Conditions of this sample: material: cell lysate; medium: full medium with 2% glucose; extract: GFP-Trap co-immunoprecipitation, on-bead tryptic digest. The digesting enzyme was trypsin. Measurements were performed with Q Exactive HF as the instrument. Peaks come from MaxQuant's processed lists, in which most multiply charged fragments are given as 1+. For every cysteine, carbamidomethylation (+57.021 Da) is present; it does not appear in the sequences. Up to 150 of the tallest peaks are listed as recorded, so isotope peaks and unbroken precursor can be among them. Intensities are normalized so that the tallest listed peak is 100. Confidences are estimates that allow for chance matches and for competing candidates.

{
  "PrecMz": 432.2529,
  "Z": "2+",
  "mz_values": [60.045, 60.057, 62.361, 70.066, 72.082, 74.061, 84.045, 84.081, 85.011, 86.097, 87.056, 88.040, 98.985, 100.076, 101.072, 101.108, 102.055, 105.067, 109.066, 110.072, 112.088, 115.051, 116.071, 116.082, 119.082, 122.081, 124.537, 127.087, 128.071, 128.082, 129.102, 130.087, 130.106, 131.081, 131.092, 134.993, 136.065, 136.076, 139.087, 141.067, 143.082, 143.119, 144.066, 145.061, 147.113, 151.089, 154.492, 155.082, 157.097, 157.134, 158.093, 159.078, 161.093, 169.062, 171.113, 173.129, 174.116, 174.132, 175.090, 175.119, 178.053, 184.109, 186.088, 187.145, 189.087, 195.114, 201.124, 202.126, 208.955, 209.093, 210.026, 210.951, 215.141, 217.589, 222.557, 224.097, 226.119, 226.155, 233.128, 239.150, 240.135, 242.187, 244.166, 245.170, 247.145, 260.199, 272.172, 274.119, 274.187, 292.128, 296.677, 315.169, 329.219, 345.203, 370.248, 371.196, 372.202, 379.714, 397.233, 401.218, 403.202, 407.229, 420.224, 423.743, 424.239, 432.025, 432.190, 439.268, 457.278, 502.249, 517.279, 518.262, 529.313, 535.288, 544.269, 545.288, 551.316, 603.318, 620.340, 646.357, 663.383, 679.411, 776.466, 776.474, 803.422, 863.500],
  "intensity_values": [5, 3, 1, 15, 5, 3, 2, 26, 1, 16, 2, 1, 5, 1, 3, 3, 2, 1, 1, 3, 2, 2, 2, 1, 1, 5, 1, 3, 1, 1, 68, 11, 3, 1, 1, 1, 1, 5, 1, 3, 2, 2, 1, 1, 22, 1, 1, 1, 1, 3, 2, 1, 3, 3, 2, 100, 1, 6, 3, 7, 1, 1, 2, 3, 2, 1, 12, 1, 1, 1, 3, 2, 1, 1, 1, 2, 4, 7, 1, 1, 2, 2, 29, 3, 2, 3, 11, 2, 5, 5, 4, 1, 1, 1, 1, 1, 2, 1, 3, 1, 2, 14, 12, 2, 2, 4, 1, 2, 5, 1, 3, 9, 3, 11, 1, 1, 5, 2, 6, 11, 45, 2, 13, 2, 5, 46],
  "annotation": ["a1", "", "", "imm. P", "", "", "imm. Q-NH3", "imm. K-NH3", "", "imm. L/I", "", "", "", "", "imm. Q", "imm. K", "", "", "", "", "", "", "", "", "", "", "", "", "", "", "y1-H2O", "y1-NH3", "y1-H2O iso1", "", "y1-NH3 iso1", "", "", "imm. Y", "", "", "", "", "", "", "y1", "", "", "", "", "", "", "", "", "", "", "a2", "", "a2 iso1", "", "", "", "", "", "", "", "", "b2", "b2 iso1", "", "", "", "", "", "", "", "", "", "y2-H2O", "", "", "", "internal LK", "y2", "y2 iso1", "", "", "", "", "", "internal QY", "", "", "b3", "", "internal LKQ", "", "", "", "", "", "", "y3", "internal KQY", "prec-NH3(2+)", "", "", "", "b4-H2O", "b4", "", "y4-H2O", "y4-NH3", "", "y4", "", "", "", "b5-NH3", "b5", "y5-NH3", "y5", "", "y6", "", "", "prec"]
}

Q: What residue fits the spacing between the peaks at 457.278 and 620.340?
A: The peaks are 163.062 apart, matching tyrosine (Y) with residue mass 163.063.

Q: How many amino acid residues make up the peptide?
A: It contains 7 residues.

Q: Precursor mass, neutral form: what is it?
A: 862.491 Da, found by subtracting 1.00728 from the m/z and multiplying the difference by 2.

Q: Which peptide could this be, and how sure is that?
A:
  SLKQYPK (confidence 0.99)

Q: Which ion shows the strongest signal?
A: That's a2 at m/z 173.129, in other words the first 2 residues (SL), charge 1+, minus CO.

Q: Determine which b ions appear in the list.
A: b2, b3, b4 and b5.

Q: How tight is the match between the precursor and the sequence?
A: By calculation the m/z is 432.2529, which means an error of 0.0 ppm.

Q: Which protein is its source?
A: Plasma membrane ATPase 1 (PMA1, P05030, Saccharomyces cerevisiae), residues 429 to 435.